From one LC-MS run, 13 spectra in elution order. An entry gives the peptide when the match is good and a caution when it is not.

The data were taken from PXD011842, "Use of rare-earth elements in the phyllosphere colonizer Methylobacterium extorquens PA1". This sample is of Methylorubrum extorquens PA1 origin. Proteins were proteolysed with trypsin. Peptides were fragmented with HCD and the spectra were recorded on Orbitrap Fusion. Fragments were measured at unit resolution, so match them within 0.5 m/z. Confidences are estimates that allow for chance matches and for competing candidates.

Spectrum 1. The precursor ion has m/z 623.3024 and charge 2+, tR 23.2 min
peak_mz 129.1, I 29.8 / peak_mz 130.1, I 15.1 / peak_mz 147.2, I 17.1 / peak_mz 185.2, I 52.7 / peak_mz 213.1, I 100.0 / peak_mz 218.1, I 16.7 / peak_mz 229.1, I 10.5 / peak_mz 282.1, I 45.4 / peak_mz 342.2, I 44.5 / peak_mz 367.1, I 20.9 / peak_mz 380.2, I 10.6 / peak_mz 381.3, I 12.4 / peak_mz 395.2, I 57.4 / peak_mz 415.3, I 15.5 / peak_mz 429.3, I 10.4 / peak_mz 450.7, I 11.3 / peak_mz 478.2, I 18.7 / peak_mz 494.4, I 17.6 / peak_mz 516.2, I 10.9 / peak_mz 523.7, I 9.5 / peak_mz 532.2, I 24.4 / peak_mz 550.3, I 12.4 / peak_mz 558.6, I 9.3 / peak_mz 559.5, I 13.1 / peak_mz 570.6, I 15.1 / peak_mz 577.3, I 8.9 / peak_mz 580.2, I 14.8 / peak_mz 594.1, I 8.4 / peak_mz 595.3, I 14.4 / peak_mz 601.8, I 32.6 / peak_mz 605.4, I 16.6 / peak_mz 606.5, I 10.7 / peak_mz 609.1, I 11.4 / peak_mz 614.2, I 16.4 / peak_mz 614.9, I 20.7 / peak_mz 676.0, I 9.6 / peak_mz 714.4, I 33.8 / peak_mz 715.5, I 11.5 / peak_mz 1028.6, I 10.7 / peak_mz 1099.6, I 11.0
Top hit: [Carbamyl]-TNRPSDWQAK
Match confidence: 0.35
Close rivals: other [0.65]
Assignments: 129.1 = y1-H2O; 147.2 = y1; 218.1 = y2; 415.3 = b3; 450.7 = b7(2+); 494.4 = b4-H2O or y8(2+); 532.2 = y4; 550.3 = b9(2+); 614.2 = p-H2O(2+); 714.4 = b6; 715.5 = b6 M+1; 1028.6 = b8; 1099.6 = b9

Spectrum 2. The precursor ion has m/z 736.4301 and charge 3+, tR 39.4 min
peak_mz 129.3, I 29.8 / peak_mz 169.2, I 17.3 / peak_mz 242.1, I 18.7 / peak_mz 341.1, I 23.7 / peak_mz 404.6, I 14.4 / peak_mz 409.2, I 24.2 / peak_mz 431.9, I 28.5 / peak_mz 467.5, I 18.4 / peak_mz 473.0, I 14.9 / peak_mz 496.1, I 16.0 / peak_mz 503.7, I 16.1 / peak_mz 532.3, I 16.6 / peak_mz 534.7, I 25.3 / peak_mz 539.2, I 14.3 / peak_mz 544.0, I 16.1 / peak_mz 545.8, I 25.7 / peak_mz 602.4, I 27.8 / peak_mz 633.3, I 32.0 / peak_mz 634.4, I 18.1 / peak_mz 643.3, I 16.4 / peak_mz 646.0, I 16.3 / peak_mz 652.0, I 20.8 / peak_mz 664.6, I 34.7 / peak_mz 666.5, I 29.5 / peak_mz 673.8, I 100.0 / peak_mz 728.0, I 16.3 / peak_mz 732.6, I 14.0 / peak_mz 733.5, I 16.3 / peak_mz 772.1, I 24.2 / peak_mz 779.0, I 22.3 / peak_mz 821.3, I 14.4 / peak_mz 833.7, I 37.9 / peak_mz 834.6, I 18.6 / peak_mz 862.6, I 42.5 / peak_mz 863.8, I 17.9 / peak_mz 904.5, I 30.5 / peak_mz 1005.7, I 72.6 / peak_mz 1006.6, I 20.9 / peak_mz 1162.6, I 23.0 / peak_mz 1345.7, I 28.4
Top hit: [Carbamidomethyl]-VGKKPVPVPSGVTATVTGQTVK
Match confidence: 0.30
Close rivals: other [0.70]
Assignments: 431.9 = b8(2+); 532.3 = y5; 544.0 = y11-H2O(2+) or b11-NH3(2+); 602.4 = b12(2+); 633.3 = y6; 664.6 = y14-H2O(2+); 666.5 = b6; 673.8 = y14(2+); 732.6 = y7; 779.0 = b16-H2O(2+); 821.3 = y17(2+); 833.7 = y8; 862.6 = b8; 863.8 = b8 M+1; 904.5 = y9; 1005.7 = y10; 1006.6 = y10 M+1; 1345.7 = y14

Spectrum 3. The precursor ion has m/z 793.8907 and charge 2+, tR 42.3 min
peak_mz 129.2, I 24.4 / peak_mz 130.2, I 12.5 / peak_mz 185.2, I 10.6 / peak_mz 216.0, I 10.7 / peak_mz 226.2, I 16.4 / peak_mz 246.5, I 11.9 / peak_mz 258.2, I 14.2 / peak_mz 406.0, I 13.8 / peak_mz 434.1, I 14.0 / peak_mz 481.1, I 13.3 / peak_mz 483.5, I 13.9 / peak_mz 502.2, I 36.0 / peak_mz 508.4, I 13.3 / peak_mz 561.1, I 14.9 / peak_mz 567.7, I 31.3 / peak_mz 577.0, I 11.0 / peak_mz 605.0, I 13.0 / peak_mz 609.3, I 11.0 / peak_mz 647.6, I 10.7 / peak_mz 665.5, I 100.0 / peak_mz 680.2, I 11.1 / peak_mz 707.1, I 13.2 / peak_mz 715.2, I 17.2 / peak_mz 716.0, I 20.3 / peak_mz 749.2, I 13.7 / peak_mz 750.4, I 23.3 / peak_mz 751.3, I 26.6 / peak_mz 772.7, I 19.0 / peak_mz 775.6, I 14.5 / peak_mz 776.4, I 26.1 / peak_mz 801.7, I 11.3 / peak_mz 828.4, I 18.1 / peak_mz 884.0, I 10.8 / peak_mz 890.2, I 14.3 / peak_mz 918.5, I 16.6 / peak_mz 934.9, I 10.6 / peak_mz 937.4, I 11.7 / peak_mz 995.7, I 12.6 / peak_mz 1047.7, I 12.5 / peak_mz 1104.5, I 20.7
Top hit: [Carbamyl]-ITPKGESPMTPEEK
Match confidence: 0.35
Close rivals: other [0.65]
Assignments: 129.2 = a1 or y1-H2O; 258.2 = b2; 483.5 = b4; 502.2 = y4; 665.5 = y12(2+); 716.0 = y13(2+); 918.5 = y8; 1047.7 = y9; 1104.5 = y10

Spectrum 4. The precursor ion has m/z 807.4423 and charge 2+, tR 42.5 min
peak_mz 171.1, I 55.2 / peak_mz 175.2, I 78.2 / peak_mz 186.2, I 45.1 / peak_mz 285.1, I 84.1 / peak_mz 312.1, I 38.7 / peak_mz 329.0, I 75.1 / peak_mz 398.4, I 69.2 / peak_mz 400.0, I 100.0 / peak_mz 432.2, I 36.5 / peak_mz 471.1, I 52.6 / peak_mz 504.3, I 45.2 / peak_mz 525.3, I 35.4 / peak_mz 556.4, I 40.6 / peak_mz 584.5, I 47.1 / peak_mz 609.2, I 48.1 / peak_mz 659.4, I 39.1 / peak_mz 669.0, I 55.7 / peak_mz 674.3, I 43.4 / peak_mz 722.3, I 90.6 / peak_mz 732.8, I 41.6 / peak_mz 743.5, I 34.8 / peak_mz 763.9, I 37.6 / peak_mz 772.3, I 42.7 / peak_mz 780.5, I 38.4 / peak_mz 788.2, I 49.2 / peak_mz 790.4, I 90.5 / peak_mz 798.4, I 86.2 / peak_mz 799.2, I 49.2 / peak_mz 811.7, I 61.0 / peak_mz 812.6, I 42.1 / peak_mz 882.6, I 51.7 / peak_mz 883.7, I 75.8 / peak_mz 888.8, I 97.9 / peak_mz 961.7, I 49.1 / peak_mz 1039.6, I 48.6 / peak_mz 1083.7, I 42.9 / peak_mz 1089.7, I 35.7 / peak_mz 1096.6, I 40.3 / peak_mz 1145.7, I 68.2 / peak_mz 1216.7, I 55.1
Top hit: [Carbamidomethyl]-GAVIASAVTKPSNWR
Match confidence: 0.70
Close rivals: other [0.30]
Assignments: 175.2 = y1; 186.2 = b2; 285.1 = b3; 398.4 = b4; 556.4 = b6; 609.2 = y11(2+); 659.4 = y5; 798.4 = p-H2O(2+); 1145.7 = y10; 1216.7 = y11

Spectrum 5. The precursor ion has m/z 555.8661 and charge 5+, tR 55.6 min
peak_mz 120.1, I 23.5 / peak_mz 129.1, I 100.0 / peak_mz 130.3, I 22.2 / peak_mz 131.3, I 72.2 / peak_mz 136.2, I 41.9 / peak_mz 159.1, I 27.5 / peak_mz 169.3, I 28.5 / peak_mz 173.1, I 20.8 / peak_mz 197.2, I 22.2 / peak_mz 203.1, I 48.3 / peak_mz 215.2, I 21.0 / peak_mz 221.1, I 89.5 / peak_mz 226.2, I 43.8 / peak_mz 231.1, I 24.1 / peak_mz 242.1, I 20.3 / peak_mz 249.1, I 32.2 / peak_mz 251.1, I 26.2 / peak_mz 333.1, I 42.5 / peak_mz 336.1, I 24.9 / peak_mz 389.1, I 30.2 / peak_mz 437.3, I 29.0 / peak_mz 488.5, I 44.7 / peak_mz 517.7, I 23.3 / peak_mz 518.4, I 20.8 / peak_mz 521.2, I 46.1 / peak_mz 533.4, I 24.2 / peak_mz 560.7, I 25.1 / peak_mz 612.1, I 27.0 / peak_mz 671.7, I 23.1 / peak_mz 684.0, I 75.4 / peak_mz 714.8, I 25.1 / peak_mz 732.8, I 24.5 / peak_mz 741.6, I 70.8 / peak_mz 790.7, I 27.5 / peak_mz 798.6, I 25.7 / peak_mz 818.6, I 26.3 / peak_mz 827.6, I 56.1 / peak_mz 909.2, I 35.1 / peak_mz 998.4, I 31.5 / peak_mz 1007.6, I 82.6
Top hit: SATFMPKPVYGDN[Deamidated]GSGMHVHQSIWK
Match confidence: 0.90
Molecular formula: C124H183N33O36S2
Monoisotopic mass: 2774.2945 Da
Mass error: -0.1 ppm
Species: Methylorubrum extorquens
Residues the ladder does not order: S1-P6, P8-V9, G11-D12, G14-S15, G16-V19, H20-Q21, S22-I23, W24-K25
Assignments: 120.1 = imm F; 129.1 = y1-H2O; 131.3 = a2; 136.2 = imm Y; 242.1 = b3-H2O; 333.1 = y2; 533.4 = y4; 612.1 = y10(2+); 671.7 = y18(3+); 684.0 = y12(2+); 714.8 = y19(3+); 741.6 = y13(2+); 790.7 = y21(3+) or y14-NH3(2+); 798.6 = y6; 818.6 = y15-H2O(2+); 827.6 = y15(2+); 909.2 = y16(2+)

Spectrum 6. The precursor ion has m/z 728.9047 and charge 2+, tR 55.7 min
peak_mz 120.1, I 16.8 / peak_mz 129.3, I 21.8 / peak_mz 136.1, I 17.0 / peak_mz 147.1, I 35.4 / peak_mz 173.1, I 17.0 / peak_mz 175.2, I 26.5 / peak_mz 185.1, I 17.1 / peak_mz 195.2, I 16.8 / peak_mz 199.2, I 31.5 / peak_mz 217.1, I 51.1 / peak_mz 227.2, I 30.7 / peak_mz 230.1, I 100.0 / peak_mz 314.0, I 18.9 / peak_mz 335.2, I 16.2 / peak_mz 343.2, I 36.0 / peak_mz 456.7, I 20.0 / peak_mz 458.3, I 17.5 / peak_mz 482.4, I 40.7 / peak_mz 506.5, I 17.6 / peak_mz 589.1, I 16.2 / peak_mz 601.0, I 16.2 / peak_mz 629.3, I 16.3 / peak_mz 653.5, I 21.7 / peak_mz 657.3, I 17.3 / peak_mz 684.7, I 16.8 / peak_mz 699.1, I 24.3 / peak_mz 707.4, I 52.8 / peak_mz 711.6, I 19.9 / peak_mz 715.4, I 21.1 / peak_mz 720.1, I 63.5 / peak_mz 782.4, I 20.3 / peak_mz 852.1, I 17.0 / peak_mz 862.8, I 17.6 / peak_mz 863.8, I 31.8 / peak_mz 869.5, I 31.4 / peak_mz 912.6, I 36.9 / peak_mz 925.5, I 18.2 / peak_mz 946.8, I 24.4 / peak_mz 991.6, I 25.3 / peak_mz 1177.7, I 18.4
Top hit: TQLSDPK[Carbamyl]ADLVVK
Match confidence: 0.40
Close rivals: other [0.60]
Assignments: 129.3 = y1-H2O; 147.1 = y1; 230.1 = b2; 343.2 = b3; 456.7 = y8(2+); 458.3 = y4; 720.1 = p-H2O(2+); 912.6 = y8

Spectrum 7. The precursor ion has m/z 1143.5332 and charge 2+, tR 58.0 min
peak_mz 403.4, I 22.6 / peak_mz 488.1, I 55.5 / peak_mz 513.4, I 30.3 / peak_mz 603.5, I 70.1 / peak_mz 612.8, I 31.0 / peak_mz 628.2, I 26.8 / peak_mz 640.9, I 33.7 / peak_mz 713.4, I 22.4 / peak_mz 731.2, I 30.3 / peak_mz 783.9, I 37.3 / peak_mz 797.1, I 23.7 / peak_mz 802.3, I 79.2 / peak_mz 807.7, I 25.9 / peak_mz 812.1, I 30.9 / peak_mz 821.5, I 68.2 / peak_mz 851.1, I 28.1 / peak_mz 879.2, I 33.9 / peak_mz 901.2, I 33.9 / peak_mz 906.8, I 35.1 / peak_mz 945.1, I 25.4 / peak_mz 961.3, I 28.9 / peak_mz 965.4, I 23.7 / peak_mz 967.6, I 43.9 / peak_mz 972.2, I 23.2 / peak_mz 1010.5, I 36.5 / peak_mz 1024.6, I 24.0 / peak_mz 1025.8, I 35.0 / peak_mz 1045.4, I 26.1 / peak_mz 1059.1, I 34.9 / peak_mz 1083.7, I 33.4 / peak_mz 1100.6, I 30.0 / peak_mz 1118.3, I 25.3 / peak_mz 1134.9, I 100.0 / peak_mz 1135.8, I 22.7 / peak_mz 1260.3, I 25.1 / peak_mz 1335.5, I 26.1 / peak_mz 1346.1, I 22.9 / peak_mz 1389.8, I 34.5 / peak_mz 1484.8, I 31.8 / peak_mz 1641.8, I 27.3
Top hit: AFIEALHDEC[Carbamidomethyl]QAVAGAN[Deamidated]GNAAR
Match confidence: 0.85
Close rivals: other [0.15]
Molecular formula: C95H148N30O34S
Monoisotopic mass: 2285.0495 Da
Mass error: +1.0 ppm
Residues the ladder does not order: A1-L6, H7-D8, Q11-A12, G15-A16, G18-R22
Assignments: 488.1 = y5; 603.5 = y6; 713.4 = y8-H2O; 731.2 = y8; 802.3 = y9; 821.5 = y16(2+); 901.2 = y10; 1100.6 = y12; 1134.9 = p-H2O(2+); 1260.3 = y13; 1389.8 = y14; 1484.8 = b13; 1641.8 = y16

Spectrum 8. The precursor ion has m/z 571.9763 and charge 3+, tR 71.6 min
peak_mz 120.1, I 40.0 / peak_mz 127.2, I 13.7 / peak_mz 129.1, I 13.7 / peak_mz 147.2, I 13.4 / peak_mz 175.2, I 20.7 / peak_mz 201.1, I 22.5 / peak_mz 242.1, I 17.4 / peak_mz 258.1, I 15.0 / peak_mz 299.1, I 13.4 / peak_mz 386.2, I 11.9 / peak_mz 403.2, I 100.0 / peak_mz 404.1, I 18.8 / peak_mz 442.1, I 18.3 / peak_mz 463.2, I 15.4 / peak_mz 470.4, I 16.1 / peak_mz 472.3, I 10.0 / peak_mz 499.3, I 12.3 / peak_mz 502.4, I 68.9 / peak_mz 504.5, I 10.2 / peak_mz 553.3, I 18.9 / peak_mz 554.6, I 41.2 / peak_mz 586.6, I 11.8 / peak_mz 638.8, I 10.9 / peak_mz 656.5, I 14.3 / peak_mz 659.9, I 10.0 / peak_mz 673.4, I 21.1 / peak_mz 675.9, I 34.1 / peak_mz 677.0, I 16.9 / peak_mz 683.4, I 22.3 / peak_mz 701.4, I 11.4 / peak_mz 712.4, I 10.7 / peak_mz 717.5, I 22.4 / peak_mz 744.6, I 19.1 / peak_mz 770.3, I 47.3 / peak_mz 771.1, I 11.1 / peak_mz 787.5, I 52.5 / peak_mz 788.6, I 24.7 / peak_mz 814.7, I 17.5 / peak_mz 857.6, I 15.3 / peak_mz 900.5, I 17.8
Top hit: LQGAEIAMINK[Carbamyl]VPMR
Match confidence: 0.90
Molecular formula: C73H128N22O21S2
Monoisotopic mass: 1712.9066 Da
Mass error: +0.3 ppm
Residues the ladder does not order: L1-Q2, A4-E5, I6-A7, P13-M14
Assignments: 175.2 = y1; 242.1 = b2; 299.1 = b3; 386.2 = y3-NH3; 403.2 = y3; 404.1 = y3 M+1; 499.3 = b5; 502.4 = y4; 656.5 = b12(2+); 673.4 = y5; 683.4 = b7; 770.3 = b14(2+); 787.5 = y6; 788.6 = y6 M+1; 900.5 = y7

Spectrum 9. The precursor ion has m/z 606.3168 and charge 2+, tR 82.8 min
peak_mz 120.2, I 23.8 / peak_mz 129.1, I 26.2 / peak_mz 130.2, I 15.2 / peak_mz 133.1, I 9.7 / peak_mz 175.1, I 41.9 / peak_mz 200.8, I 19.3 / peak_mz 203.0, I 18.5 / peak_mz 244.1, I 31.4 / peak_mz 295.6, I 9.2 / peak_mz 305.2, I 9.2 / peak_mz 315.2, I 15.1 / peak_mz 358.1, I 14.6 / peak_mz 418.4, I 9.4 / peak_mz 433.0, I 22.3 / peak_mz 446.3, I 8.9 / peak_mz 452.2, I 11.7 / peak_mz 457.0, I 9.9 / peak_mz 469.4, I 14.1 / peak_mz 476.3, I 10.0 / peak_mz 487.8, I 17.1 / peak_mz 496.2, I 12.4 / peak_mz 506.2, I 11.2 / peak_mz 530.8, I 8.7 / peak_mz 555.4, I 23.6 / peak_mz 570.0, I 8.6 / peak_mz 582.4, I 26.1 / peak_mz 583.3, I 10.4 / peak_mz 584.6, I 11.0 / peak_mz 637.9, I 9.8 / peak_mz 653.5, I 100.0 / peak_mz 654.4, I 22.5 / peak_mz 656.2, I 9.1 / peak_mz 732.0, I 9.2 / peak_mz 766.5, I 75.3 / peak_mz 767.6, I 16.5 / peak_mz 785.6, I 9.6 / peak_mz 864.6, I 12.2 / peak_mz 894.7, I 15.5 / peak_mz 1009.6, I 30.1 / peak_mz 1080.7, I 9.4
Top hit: MAN[Deamidated]QIALFFR
Match confidence: 0.95
Molecular formula: C56H86N14O14S
Monoisotopic mass: 1210.6169 Da
Mass error: +1.8 ppm
Residues the ladder does not order: F8-R10
Assignments: 120.2 = imm F; 175.1 = a2 or y1; 305.2 = y2-NH3; 446.3 = b4; 452.2 = y3-NH3; 469.4 = y3; 582.4 = y4; 583.3 = y4 M+1; 653.5 = y5; 654.4 = y5 M+1; 766.5 = y6; 767.6 = y6 M+1; 894.7 = y7; 1009.6 = y8; 1080.7 = y9

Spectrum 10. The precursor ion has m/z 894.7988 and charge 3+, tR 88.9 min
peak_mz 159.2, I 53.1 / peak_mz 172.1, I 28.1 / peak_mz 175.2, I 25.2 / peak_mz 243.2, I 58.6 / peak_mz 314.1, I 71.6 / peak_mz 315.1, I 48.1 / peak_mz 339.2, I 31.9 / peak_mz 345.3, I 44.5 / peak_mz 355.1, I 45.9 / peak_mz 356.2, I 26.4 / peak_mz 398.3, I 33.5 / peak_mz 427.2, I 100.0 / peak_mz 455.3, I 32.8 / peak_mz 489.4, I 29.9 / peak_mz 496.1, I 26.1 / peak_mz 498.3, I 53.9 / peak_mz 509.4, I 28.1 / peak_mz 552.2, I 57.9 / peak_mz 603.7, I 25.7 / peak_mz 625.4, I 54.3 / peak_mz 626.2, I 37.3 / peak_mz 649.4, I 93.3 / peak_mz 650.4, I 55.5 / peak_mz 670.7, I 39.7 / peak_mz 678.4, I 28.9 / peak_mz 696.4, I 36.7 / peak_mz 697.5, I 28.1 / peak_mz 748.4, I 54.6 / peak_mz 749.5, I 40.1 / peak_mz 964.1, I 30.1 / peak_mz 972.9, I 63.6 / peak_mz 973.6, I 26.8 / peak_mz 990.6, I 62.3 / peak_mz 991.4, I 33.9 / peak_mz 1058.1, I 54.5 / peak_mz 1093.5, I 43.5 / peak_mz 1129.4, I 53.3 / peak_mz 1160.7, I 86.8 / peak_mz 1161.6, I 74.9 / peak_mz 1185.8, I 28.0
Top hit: [Carbamyl]-QAAIAAGIPEKATAWGLNQVC[Carbamidomethyl]GSGLR
Match confidence: 0.90
Molecular formula: C115H188N36O36S
Monoisotopic mass: 2681.3708 Da
Mass error: +1.4 ppm
Residues the ladder does not order: A6-I8, P9-W15, G16-L17, N18-Q19, G22-S23, G24-L25
Assignments: 159.2 = imm W; 172.1 = b1; 175.2 = y1; 243.2 = b2; 314.1 = b3; 345.3 = y3; 427.2 = b4; 489.4 = y5; 496.1 = y9(2+); 498.3 = b5; 649.4 = y6; 748.4 = y7; 972.9 = y18(2+); 973.6 = y9-NH3; 990.6 = y9; 991.4 = y9 M+1; 1093.5 = y21(2+) or b11; 1160.7 = y11; 1161.6 = y11 M+1

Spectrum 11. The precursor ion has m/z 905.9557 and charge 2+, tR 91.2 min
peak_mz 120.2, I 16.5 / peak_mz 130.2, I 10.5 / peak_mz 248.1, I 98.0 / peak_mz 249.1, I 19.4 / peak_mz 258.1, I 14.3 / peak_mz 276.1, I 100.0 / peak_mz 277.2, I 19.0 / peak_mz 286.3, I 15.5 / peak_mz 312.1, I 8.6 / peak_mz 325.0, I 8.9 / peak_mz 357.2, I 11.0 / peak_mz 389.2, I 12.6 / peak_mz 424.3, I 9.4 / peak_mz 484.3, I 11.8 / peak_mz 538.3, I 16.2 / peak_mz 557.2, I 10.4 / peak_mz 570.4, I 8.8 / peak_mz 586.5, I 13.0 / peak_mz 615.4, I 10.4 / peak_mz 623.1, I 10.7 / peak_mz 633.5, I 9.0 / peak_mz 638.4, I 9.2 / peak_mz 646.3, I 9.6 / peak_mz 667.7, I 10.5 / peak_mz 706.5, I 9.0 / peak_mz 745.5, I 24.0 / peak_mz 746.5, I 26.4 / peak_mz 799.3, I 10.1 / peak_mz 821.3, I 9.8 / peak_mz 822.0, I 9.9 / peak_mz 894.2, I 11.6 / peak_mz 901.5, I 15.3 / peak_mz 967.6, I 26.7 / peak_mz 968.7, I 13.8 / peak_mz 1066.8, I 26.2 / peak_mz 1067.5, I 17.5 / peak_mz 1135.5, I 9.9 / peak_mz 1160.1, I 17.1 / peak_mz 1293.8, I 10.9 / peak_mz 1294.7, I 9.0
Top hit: [Carbamidomethyl]-AFIENLVNWEYVEK
Match confidence: 0.70
Close rivals: other [0.30]
Assignments: 120.2 = imm F; 130.2 = y1-NH3; 248.1 = a2; 258.1 = b2-H2O; 276.1 = y2 or b2; 357.2 = y3-H2O; 389.2 = b3; 484.3 = y7(2+); 538.3 = y4; 615.4 = b5-NH3; 667.7 = y5; 745.5 = b6; 967.6 = y7; 968.7 = y7 M+1; 1066.8 = y8; 1293.8 = y10; 1294.7 = y10 M+1

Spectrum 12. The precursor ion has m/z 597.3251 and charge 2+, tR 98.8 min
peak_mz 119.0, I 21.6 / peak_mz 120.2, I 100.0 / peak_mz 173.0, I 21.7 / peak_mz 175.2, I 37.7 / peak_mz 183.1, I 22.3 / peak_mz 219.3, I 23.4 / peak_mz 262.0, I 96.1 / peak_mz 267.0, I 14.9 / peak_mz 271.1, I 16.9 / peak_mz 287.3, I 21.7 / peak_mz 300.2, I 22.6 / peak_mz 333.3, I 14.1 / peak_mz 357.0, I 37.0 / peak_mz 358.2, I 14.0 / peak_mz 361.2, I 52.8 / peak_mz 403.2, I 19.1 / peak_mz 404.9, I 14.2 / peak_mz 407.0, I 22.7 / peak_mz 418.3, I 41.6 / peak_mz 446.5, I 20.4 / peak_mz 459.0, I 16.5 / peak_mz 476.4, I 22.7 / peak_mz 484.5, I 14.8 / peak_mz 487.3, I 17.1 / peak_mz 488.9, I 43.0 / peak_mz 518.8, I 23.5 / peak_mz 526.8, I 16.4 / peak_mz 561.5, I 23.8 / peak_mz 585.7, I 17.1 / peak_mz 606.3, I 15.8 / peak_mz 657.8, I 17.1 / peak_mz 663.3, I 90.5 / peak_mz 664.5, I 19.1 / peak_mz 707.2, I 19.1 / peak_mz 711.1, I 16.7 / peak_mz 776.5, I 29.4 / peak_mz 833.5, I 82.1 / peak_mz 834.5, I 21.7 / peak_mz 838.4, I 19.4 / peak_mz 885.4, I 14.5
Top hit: [Carbamyl]-AFVGLGGNFIR
Match confidence: 0.90
Molecular formula: C55H84N16O14
Monoisotopic mass: 1192.6353 Da
Mass error: +0.3 ppm
Residues the ladder does not order: A1-F2, G7-I10
Assignments: 120.2 = imm F; 175.2 = y1; 262.0 = b2; 333.3 = a3; 361.2 = b3; 418.3 = b4; 606.3 = y5; 663.3 = y6; 664.5 = y6 M+1; 776.5 = y7; 833.5 = y8; 834.5 = y8 M+1

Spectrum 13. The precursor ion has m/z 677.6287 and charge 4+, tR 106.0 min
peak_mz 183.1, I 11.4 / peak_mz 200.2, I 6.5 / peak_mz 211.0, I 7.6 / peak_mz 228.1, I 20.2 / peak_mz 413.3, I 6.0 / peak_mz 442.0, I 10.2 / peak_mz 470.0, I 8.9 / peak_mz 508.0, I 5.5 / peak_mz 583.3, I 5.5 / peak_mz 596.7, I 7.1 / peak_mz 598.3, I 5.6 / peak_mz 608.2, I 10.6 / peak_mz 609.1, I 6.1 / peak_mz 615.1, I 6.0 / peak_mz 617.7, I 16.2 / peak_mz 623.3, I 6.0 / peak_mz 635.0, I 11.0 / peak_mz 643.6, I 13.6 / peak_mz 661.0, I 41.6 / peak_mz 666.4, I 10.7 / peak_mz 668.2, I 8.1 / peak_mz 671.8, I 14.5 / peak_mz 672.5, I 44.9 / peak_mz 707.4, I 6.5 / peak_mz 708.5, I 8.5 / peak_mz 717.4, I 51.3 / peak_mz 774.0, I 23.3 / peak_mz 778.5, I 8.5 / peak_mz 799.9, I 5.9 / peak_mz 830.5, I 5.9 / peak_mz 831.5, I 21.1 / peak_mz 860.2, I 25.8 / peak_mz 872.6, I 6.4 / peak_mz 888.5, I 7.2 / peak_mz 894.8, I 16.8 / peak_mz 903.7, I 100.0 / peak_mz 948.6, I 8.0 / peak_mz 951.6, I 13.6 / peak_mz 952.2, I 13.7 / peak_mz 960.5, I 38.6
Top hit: VVGVHVLGTDAGEIIQAVGIAVTMGATK as its M+1 isotope
Match confidence: 0.60
Close rivals: other [0.40]
Assignments: 228.1 = a3; 608.2 = y6; 671.8 = y14-H2O(2+) or y14-NH3(2+); 707.4 = y7; 778.5 = y8; 948.6 = y10